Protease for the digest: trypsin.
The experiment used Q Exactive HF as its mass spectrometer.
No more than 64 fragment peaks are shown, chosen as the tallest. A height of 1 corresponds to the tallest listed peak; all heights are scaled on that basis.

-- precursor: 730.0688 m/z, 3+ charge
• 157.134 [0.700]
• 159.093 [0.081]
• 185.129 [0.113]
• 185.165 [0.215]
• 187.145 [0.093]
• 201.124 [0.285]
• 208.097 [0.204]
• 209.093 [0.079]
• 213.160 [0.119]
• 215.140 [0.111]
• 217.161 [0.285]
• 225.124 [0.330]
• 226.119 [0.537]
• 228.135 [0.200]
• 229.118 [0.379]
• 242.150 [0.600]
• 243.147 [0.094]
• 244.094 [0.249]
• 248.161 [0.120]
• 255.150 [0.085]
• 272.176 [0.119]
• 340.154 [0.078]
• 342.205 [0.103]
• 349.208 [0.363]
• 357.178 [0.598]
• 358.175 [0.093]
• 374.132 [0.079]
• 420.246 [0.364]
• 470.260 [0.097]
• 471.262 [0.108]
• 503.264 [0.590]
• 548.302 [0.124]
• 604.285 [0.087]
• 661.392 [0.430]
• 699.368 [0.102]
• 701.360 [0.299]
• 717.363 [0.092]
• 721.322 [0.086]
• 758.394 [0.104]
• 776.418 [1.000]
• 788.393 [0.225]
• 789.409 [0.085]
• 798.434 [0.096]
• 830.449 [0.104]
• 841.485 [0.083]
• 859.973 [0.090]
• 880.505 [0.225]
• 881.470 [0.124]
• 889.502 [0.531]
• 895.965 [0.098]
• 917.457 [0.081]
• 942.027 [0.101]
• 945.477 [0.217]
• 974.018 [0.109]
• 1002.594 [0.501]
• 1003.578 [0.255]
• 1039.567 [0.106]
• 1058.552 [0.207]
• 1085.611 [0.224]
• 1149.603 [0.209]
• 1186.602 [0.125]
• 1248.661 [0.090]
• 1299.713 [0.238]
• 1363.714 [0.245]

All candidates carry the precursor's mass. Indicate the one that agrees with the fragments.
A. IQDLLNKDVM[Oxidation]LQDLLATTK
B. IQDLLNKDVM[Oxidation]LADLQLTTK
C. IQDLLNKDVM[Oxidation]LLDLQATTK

Final answer: C, IQDLLNKDVM[Oxidation]LLDLQATTK. Compare the matched b and y ions: 15 for A, 14 for B and 18 for C.

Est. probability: 99%
Peaks accounted for: 248.161 = y2, 349.208 = y3, 420.246 = y4, 548.302 = y5, 661.392 = y6, 776.418 = y7, 889.502 = y8, 1002.594 = y9, 1149.603 = y10, 1363.714 = y12, 859.973 = y15++, 974.018 = y17++, 242.150 = b2, 357.178 = b3, 470.260 = b4, 1039.567 = b9, 1186.602 = b10, 1299.713 = b11, 758.394 = y7-H2O, 942.027 = y17-CH4SO++, 225.124 = b2-NH3, 340.154 = b3-NH3, 201.124 = internal DL-CO, 228.135 = internal LN, 229.118 = internal DL, 243.147 = internal NK, 244.094 = internal QD, 342.205 = internal DLL, 358.175 = internal NKD